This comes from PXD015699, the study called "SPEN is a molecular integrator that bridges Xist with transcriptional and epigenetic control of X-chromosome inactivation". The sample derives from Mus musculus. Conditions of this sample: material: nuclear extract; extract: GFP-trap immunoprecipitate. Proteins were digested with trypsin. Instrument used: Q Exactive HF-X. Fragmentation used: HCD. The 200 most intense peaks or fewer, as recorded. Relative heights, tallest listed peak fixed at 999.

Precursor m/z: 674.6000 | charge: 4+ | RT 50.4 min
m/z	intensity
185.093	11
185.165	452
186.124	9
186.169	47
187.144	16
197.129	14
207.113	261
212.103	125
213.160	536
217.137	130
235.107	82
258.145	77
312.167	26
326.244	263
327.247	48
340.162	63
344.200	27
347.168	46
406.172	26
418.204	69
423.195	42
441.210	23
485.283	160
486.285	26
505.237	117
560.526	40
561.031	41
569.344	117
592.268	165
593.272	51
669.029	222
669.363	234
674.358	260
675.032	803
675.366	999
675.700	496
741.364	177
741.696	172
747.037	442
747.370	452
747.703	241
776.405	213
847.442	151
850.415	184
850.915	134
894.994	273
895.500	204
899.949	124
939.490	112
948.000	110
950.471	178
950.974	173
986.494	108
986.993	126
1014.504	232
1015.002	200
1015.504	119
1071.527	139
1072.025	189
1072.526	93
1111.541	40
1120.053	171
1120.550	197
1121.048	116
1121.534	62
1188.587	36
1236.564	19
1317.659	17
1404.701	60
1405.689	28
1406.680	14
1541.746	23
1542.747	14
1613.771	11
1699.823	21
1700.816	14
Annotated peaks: b2 at 213.160, y21^3 M+1 at 747.370, a2 at 185.165, y21^3 at 747.037, b3 at 326.244, y21^3 M+2 at 747.703, y19^2 at 1014.504, y19^2 M+1 at 1015.002, y21^2 M+1 at 1120.550, y20^2 M+1 at 1072.025, y15^2 at 850.415, y17^2 at 950.471, y17^2 M+1 at 950.974, y21^2 at 1120.053, y20^2 at 1071.527, y15^2 M+1 at 850.915, internal PN at 212.103, y16^2 at 899.949, y19^2 M+2 at 1015.504, y21^2 M+2 at 1121.048, y20^2 M+2 at 1072.526, y2-H2O at 258.145, internal PNGA at 340.162, y12 at 1404.701, b3 M+1 at 327.247, a2 M+1 at 186.169, y21-NH3^2 at 1111.541, internal VLM at 344.200, y13 at 1541.746, internal PNGAT at 441.210, y15 at 1699.823, y11 at 1317.659, y15 M+1 at 1700.816, y13 M+1 at 1542.747
Assignment: IVLMPNGATVSAHSEENTRGELLEK
Confidence in the match: 0.90
Mods: none
Calculated monoisotopic mass: 2694.3647 Da
Precursor error: +2.3 ppm
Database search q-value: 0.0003
Species: Mus musculus
Measured neutral mass: 2694.371 Da
Order not shown by the fragments: I1-V2, G7-A8, S11-A12, E15-K25